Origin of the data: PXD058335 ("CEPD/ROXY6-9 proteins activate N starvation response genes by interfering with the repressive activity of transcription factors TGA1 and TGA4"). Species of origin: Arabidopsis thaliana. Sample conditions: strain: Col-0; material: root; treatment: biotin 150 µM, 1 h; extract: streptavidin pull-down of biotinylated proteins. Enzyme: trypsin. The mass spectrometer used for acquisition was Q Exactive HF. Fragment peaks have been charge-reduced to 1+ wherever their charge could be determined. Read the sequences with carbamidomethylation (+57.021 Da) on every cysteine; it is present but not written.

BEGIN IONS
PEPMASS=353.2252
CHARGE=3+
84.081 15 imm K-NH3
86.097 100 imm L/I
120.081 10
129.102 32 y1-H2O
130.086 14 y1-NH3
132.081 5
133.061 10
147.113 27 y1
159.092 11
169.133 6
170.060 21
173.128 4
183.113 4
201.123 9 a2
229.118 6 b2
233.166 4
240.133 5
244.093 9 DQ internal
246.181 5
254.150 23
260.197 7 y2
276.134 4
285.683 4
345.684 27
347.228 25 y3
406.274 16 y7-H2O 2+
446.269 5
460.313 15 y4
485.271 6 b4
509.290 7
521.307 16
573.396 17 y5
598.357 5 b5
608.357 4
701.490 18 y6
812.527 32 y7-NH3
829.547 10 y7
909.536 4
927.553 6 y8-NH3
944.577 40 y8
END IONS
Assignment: LDQKLISLK
Estimated confidence: secure, 99%
Elemental formula: C48H88N12O14
Calculated monoisotopic mass: 1056.6543 Da
Share of listed intensity explained: 69%
Bonds covered: 8 of 8
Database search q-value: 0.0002
Observed mass: 1056.654 Da
Residues whose order the peaks leave open: none